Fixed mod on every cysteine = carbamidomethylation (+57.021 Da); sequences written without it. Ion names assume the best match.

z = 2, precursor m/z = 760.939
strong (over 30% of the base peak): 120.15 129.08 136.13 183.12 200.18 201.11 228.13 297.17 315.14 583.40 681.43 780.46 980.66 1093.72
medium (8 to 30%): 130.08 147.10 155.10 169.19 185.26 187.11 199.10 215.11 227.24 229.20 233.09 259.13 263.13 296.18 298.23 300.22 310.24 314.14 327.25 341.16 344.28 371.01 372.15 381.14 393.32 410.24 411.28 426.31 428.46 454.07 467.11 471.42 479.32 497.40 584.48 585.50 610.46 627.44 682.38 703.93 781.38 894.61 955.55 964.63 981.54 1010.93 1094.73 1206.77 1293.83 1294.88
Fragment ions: 147.10 = y(1) +K, 310.24 = y(2) +Y, 681.43 = y(6), 780.46 = y(7) +V, 980.66 = y(9) +SI, 1093.72 = y(10) +L, 1206.77 = y(11) +I, 1293.83 = y(12) +S, 703.93 = y(13)²⁺ +L, 228.13 = b(2) +NL, 315.14 = b(3) +S, 129.08 = y(1)-H2O, 297.17 = b(3)-H2O, 410.24 = b(4)-H2O, 610.46 = b(6)-H2O, 200.18 = a(2), 136.13 = Y immonium, 682.38 = y(6)+i, 981.54 = y(9)+i, 1094.73 = y(10)+i, 1294.88 = y(12)+i
Peptide candidates: {"NLSILSIVGSNIYK": "99%"}
Modifications: none
Molecular formula: C69H117N17O21
Calculated mass: 1519.8610 Da
Matched intensity: 47%
Cleavages seen: 9 of 13
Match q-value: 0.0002
Protein: Bifunctional aspartokinase/homoserine dehydrogenase (thrA, P57290)

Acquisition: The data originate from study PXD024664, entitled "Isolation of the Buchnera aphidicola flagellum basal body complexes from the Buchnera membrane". The sample is from Buchnera aphidicola str. APS (Acyrthosiphon pisum). Digestion protease: trypsin. Spectrometer: Orbitrap Fusion. The fragment scans are low resolution (about ±0.5 m/z).